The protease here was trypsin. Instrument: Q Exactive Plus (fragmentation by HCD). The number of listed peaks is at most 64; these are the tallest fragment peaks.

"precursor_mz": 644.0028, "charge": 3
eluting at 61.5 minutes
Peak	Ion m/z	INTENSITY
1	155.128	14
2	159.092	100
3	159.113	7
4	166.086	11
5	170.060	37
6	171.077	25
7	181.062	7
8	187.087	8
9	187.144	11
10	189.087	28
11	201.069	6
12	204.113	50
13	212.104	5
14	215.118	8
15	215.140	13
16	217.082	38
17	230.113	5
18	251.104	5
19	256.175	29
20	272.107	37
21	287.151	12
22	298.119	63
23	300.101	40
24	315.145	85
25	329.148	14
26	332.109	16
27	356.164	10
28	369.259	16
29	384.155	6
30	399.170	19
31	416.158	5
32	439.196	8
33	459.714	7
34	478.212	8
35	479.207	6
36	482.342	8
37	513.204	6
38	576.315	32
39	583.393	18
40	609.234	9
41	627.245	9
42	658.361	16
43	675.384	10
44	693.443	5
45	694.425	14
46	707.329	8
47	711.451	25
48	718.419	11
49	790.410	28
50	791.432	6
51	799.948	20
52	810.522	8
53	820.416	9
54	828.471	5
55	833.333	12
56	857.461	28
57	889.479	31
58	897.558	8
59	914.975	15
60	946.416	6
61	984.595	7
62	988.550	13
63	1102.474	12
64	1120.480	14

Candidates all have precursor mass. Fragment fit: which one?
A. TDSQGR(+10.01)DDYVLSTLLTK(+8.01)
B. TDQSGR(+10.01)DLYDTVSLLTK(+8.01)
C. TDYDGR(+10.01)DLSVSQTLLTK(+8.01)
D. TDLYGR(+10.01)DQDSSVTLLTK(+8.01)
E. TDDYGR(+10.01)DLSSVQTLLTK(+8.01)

It's E: TDDYGR(+10.01)DLSSVQTLLTK(+8.01). Tally of matched b and y ions: 8 for A, 7 for B, 14 for C, 8 for D and 17 for E.

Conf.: 99%
Fragment matches: b2 at 217.08 | y2 at 256.18 | a2 at 189.09 | y15^2 at 857.46 | y6 at 711.45 | y14^2 at 799.95 | y5 at 583.39 | b3 at 332.11 | y3 at 369.26 | y16^2 at 914.98 | y1 at 155.13 | b10 at 1120.48 | y6-NH3 at 694.43 | b10-H2O at 1102.47 | b7 at 833.33 | y13^2 at 718.42 | y7 at 810.52 | y4 at 482.34 | y8 at 897.56 | b8 at 946.42 | y14-NH3^2 at 791.43 | y6-H2O at 693.44